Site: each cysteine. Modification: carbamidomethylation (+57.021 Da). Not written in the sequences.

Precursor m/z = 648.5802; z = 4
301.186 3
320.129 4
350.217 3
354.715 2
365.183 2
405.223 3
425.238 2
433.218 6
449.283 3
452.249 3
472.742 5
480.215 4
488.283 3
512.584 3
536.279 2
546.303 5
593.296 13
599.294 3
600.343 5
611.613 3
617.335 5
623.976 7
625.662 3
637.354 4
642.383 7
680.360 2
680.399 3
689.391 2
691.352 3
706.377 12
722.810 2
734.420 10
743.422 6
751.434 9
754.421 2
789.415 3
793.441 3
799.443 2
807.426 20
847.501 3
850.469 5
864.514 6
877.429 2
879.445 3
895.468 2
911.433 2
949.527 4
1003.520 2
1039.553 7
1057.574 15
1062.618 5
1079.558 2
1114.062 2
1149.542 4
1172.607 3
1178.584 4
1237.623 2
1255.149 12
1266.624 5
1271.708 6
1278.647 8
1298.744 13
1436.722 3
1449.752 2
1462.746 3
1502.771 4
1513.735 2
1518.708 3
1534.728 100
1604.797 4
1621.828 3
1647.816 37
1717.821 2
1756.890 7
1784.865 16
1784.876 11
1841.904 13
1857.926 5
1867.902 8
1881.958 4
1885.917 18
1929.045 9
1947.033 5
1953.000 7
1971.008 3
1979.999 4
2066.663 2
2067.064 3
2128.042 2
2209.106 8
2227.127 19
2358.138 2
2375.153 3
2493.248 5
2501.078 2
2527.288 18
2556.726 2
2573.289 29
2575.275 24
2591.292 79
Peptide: HRWFFTYARPGDLHTLLDM(ox)AK - 0.90
Modified residues: oxidation on M19; Elemental formula: C120H175N33O30S; Theoretical neutral mass: 2590.2903 Da; Cleavages seen: 8 of 20; Protein match: Pre-rRNA-processing protein TSR1 homolog (Tsr1, Q5SWD9); Species: Mus musculus; Stretches of unproven order: H1-G11, M19-K21
Assignments: 301.186 -> y3-CH4SO, 365.183 -> y3, 452.249 -> a3, 472.742 -> y8++, 480.215 -> y4, 593.296 -> y5, 642.383 -> y6-CH4SO, 706.377 -> y6, 789.415 -> y7-H2O, 807.426 -> y7, 1039.553 -> y9-H2O, 1057.574 -> y9, 1114.062 -> b18++, 1172.607 -> y10, 1178.584 -> b19-H2O++, 1534.728 -> b12, 1647.816 -> b13, 1756.890 -> a14, 1784.876 -> b14, 1857.926 -> a15, 1867.902 -> b15-H2O, 1885.917 -> b15, 2209.106 -> b18-H2O, 2227.127 -> b18, 2591.292 -> prec

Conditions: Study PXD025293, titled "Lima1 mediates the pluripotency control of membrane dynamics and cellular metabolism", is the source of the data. Sample species: Mus musculus. Cleavage enzyme: trypsin. The peptides were measured on timsTOF Pro. Where isotope peaks gave a fragment's charge, it was converted to its singly charged m/z.